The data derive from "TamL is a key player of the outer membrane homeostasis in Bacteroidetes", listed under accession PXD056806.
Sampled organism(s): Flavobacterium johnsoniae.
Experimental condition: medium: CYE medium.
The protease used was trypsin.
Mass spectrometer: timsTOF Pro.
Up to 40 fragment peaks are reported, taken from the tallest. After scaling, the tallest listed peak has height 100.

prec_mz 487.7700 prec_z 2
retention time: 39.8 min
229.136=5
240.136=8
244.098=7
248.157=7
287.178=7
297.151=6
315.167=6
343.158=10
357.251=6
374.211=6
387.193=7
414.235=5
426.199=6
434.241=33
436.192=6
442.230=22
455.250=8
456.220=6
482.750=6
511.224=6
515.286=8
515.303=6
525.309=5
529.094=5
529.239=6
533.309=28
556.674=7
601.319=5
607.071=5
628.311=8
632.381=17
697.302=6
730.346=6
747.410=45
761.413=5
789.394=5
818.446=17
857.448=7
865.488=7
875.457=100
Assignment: VGADVVWTK (confident, 99%)
Modified residues: none; Chemical formula: C45H71N11O13; Bonds covered: 7 of 8; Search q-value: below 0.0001
Peak labels:
248.157 y2
315.167 a4
343.158 b4
374.211 y6²⁺
414.235 a5
434.241 y3
442.230 b5
515.303 y4-H2O
533.309 y4
632.381 y5
747.410 y6
818.446 y7
857.448 y8-H2O
875.457 y8